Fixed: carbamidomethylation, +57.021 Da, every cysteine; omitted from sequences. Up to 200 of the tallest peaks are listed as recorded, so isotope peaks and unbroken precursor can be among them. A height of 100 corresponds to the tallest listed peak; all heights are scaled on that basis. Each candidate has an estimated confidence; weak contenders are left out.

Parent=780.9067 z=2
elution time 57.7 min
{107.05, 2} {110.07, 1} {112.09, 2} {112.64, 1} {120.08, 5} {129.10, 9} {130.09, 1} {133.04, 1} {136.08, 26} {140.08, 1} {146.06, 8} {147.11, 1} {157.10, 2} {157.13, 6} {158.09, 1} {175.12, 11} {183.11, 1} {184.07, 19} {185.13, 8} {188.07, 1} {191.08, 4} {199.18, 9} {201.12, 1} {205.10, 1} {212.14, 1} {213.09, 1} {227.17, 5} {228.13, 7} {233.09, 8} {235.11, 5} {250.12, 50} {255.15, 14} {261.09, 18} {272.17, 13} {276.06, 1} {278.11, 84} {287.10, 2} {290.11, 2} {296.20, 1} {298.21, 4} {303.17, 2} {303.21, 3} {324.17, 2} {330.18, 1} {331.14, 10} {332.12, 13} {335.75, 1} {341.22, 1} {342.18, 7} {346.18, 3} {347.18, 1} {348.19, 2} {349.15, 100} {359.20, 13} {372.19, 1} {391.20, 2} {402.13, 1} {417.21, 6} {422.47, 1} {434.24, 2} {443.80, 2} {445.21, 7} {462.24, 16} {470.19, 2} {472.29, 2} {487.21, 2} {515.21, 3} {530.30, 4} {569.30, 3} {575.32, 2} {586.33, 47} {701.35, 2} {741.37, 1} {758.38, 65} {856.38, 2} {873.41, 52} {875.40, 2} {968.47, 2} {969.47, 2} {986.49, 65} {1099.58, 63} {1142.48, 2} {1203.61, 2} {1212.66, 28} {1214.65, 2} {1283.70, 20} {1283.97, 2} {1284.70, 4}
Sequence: NYALLIDGDNISPR (confidence 0.99)
Theoretical neutral mass: 1559.7944 Da | Precursor error: +2.9 ppm | Cleavages seen: 12 of 13 | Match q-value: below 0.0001 | Source protein: NYN domain-containing protein (FUT82_03675, A0A0B7GZI4) | Position in protein: 4-17 | Neutral mass: 1559.799 Da | Order not shown by the fragments: N1-Y2
Fragment annotation:
m/z 175.12: y1
m/z 272.17: y2
m/z 359.20: y3
m/z 472.29: y4
m/z 586.33: y5
m/z 701.35: y6
m/z 758.38: y7
m/z 873.41: y8
m/z 986.49: y9
m/z 1099.58: y10
m/z 1212.66: y11
m/z 1283.70: y12
m/z 278.11: b2
m/z 349.15: b3
m/z 462.24: b4
m/z 575.32: b5
m/z 158.09: y1-17
m/z 255.15: y2-17
m/z 342.18: y3-17
m/z 569.30: y5-17
m/z 856.38: y8-17
m/z 968.47: y9-18
m/z 261.09: b2-17
m/z 331.14: b3-18
m/z 332.12: b3-17
m/z 445.21: b4-17
m/z 250.12: a2
m/z 434.24: a4
m/z 157.13: internal-AL-28
m/z 183.11: internal-IS-18
m/z 185.13: internal-AL
m/z 199.18: internal-LL-28
m/z 201.12: internal-IS
m/z 227.17: internal-LL
m/z 228.13: internal-NI
m/z 235.11: internal-YA
m/z 287.10: internal-GDN
m/z 298.21: internal-ALL
m/z 348.19: internal-YAL
m/z 402.13: internal-DGDN
m/z 112.09: immonium R-17
m/z 136.08: immonium Y
m/z 1284.70: y12 13C

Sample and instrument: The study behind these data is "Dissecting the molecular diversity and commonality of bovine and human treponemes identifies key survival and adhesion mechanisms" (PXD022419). Conditions of this sample: material: cell pellet. Digestion was done with trypsin. Spectra from Q Exactive.